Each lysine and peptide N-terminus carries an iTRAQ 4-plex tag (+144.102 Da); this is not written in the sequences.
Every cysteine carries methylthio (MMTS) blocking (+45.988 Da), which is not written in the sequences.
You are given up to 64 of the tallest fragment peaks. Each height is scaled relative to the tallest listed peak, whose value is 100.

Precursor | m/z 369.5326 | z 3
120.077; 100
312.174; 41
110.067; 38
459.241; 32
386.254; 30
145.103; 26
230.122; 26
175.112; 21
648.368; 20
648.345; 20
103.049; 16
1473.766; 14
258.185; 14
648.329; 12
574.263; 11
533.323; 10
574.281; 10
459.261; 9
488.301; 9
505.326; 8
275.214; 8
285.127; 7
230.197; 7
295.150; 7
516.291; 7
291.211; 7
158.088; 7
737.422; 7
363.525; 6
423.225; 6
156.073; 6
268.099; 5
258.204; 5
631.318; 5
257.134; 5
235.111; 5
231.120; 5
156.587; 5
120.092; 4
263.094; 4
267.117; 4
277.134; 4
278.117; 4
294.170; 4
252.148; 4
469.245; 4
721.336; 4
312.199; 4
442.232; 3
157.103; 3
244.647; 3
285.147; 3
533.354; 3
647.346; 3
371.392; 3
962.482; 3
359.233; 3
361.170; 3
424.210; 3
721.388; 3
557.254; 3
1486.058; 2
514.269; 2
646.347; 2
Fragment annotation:
y2+ +HR	312.174
y3+ +F	459.241
y3++	230.122
y4+ +D	574.281
y5+ +F	721.336
y5++	361.170
b2+ +LQ	386.254
b3+ +F	533.323
b4+ +D	648.345
y2-NH3+	295.150
y4-NH3+	557.254
b3-NH3+	516.291
b4-NH3+	631.318
a1+	230.197
a3+	505.326
parent-H2O+++	363.525
Call: LQFDFHR, 95%
Molecular formula: C49[13C]3H75N14[15N]O12
Calculated monoisotopic mass: 1105.5791 Da
Cleavages seen: 4 of 6
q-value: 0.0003

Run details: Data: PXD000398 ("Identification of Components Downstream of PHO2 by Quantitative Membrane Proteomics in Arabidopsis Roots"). Origin (species): Arabidopsis thaliana. The sample: material: root; fraction: SCX fraction 48. Proteins were proteolysed with trypsin. MS used: TripleTOF 5600.